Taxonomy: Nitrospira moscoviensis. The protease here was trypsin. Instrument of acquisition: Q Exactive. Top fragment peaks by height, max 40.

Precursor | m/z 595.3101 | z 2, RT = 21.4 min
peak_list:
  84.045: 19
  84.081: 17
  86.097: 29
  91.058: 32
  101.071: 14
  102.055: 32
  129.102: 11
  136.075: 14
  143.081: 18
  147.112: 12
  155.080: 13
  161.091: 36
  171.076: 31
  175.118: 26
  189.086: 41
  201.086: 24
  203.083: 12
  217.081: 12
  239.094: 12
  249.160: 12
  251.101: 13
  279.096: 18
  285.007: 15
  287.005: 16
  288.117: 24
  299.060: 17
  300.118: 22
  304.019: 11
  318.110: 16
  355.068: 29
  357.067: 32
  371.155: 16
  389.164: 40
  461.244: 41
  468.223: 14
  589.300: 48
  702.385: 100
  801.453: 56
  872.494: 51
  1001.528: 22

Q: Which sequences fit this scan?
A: TSEAVLQASQR (confidence 0.99)

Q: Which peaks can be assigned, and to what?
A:
immonium E-18	84.05
immonium L/I	86.10
immonium Q	101.07
immonium E	102.06
a2	161.09
b2-18	171.08
y1	175.12
b2	189.09
int(EA)	201.09
int(SE)	217.08
int(SEA)	288.12
b3-18	300.12
b4-18	371.16
b4	389.16
y4	461.24
y5	589.30
y6	702.39
y7	801.45
y8	872.49
y9	1001.53

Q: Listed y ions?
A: y1, y4, y5, y6, y7, y8 and y9.

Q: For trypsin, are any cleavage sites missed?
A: Count: 0.

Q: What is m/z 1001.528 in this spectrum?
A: The peak at m/z 1001.528 belongs to y9, i.e. the last 9 residues (EAVLQASQR), charge 1+.